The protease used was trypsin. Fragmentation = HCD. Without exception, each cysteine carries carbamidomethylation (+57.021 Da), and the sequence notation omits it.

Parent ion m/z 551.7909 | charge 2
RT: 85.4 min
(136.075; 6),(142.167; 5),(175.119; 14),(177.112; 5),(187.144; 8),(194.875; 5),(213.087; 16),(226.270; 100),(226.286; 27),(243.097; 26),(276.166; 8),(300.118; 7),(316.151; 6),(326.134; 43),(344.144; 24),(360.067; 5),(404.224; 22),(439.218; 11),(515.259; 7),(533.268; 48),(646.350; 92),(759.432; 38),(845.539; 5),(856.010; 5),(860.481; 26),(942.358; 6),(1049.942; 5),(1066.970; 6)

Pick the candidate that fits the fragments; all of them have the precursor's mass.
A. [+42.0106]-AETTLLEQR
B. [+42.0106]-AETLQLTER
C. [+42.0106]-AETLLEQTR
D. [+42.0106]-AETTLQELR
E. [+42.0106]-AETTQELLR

Answer: C
Ion types: b and y; matched: 5 for A, 6 for B, 9 for C, 5 for D and 5 for E.

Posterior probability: 99%
Identified fragments: {"175.119": "y1", "276.166": "y2", "404.224": "y3", "533.268": "y4", "646.350": "y5", "759.432": "y6", "860.481": "y7", "243.097": "b2", "344.144": "b3", "515.259": "y4-H2O", "326.134": "b3-H2O", "439.218": "b4-H2O", "316.151": "a3"}